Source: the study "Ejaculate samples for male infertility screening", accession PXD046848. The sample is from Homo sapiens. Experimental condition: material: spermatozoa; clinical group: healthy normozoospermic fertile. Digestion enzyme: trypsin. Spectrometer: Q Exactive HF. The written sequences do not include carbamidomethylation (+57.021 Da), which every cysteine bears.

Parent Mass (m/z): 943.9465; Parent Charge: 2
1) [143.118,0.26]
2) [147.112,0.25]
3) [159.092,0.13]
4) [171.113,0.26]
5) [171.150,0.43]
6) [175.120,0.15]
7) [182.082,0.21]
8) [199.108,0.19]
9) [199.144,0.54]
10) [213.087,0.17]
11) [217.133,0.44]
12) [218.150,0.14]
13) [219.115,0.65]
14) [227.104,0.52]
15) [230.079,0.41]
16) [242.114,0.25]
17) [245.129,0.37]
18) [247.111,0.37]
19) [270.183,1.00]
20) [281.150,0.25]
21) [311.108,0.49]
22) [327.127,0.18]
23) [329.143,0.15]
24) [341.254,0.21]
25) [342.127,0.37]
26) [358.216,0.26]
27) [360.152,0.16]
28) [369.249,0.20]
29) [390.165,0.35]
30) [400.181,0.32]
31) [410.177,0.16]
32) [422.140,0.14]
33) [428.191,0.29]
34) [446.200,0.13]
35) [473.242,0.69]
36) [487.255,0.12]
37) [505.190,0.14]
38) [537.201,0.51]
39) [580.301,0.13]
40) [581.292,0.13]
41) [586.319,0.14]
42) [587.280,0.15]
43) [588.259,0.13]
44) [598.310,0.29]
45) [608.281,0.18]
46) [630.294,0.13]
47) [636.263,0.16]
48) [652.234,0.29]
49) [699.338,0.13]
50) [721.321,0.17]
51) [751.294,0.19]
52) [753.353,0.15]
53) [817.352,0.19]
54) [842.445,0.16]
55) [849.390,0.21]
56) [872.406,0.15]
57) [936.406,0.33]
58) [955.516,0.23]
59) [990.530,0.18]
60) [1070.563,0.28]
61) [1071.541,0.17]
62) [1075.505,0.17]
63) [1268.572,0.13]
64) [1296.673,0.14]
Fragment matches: 171.15 (a2); 182.08 (y1); 199.14 (b2); 270.18 (b3); 281.15 (y2); 341.25 (a4); 358.22 (int PFI); 369.25 (b4); 390.17 (int PEY); 400.18 (int AVND); 410.18 (y3-H2O); 428.19 (y3); 473.24 (int DPFI); 537.20 (int PEYM[Oxidation]); 580.30 (b6-H2O); 581.29 (b6-NH3); 598.31 (b6); 699.34 (int PFIDPE); 753.35 (y6-CH4SO); 817.35 (y6); 842.45 (b8); 955.52 (b9); 1070.56 (b10); 1296.67 (b12)
Proposed peptide: VVAVNDPFIDPEYM[Oxidation]VY
P(correct): 99%
Mods: oxidation on M14; Error: -1.2 ppm; Bonds covered: 11 of 15; Source protein: Glyceraldehyde-3-phosphate dehydrogenase, testis-specific (GAPDHS, O14556); Taxon: Homo sapiens; Order not fixed by the main ion series: N5-D6, P7-F8, P11-E12